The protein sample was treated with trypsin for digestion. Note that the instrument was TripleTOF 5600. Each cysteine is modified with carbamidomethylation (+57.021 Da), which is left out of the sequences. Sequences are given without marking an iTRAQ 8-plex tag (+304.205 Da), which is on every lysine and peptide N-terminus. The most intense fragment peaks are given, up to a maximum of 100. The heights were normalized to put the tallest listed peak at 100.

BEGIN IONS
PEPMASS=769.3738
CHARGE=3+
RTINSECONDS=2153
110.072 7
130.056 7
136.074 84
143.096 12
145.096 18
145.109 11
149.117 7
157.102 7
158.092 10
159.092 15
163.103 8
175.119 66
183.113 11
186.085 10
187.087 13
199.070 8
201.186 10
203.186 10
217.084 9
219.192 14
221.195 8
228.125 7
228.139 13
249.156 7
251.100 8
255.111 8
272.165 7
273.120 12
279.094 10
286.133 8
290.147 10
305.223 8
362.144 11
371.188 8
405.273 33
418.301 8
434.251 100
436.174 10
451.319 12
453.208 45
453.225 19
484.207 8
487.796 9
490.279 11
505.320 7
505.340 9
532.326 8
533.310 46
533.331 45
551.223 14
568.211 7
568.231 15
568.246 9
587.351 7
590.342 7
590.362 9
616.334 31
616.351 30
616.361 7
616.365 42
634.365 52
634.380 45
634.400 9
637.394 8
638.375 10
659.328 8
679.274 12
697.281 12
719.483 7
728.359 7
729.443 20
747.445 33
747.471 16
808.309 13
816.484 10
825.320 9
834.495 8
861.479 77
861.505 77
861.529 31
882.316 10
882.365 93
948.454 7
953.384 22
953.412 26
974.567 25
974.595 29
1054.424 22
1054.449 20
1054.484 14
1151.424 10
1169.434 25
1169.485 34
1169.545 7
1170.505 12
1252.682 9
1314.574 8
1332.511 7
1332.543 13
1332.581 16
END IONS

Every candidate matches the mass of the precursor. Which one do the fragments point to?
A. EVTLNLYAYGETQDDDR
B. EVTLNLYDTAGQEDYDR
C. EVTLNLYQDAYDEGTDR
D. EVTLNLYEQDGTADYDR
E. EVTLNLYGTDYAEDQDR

B, namely EVTLNLYDTAGQEDYDR. The b and y ion matches total 10 for A, 17 for B, 10 for C, 12 for D and 10 for E.

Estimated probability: 99%
Fragment annotation: 136.074 [Imm-Y], 158.092 [y1-17], 175.119 [y1], 217.084 [DT internal], 273.120 [y2-17], 290.147 [y2], 434.251 [b1], 436.174 [y3-17], 453.208 [y3], 505.320 [a2], 533.331 [b2], 568.231 [y4], 616.361 [b3-18], 634.365 [b3], 679.274 [y5-18], 697.281 [y5], 729.443 [b4-18], 747.445 [b4], 808.309 [y6-17], 861.505 [b5], 882.365 [y7], 953.384 [y8], 974.595 [b6], 1054.449 [y9], 1169.485 [y10], 1252.682 [b8], 1332.543 [y11]